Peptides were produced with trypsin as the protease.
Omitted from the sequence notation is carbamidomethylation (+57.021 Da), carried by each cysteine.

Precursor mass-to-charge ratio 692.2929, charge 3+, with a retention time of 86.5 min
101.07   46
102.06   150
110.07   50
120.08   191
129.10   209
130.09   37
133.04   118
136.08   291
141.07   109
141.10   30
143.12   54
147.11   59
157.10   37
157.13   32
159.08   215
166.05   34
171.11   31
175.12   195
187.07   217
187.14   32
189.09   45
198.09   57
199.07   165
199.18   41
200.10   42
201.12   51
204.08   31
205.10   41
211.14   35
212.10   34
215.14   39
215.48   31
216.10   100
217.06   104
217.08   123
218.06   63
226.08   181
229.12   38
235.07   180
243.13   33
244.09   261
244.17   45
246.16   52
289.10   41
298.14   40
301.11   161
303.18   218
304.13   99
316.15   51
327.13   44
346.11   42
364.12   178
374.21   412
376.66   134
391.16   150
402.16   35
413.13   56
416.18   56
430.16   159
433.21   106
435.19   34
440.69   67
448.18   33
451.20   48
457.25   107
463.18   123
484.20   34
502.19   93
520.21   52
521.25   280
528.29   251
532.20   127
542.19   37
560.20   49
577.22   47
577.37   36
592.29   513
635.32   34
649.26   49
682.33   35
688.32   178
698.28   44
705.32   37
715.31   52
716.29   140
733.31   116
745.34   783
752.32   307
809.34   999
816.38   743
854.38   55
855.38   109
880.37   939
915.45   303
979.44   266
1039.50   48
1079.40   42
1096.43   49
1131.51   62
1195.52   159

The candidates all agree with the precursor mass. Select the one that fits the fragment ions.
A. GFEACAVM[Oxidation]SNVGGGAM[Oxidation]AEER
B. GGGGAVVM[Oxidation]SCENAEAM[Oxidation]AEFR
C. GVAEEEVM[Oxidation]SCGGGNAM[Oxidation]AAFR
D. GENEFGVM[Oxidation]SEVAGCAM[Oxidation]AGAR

Answer: D

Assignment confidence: 99%
Labelled peaks: 102.06 -> immonium E, 120.08 -> immonium F, 129.10 -> internal GV-CO, 133.04 -> immonium C(cam), 143.12 -> internal VA-CO, 157.10 -> internal GV, 159.08 -> a2, 171.11 -> internal VA, 175.12 -> y1, 187.07 -> b2, 189.09 -> internal SE-CO, 199.07 -> internal SE-H2O, 200.10 -> internal AGA, 201.12 -> internal EV-CO, 205.10 -> internal FG, 216.10 -> internal EN-CO, 217.06 -> internal M[Oxidation]S-H2O, 217.08 -> internal SE, 218.06 -> internal GC, 226.08 -> internal EN-H2O, 229.12 -> internal EV, 235.07 -> internal M[Oxidation]S, 244.09 -> internal EN, 246.16 -> y2, 289.10 -> internal AGC, 298.14 -> internal SEV-H2O, 301.11 -> b3, 303.18 -> y3, 304.13 -> internal GVM[Oxidation], 316.15 -> internal SEV, 346.11 -> internal M[Oxidation]SE-H2O, 364.12 -> internal M[Oxidation]SE, 374.21 -> y4, 376.66 -> y7 2+, 391.16 -> internal NEF, 402.16 -> a4, 413.13 -> b4-NH3, 430.16 -> b4, 433.21 -> internal EFGV, 440.69 -> y9 2+, 448.18 -> internal NEFG, 451.20 -> internal FGVM[Oxidation], 457.25 -> y5-CH4SO, 463.18 -> internal VM[Oxidation]SE, 521.25 -> y5, 528.29 -> y6-CH4SO, 560.20 -> b5-NH3, 577.22 -> b5, 592.29 -> y6, 688.32 -> y7-CH4SO, 705.32 -> a7, 715.31 -> b7-H2O, 716.29 -> b7-NH3, 733.31 -> b7, 745.34 -> y8-CH4SO, 752.32 -> y7, 809.34 -> y8, 816.38 -> y9-CH4SO, 880.37 -> y9, 915.45 -> y10-CH4SO, 979.44 -> y10, 1079.40 -> b10-NH3, 1096.43 -> b10, 1131.51 -> y12-CH4SO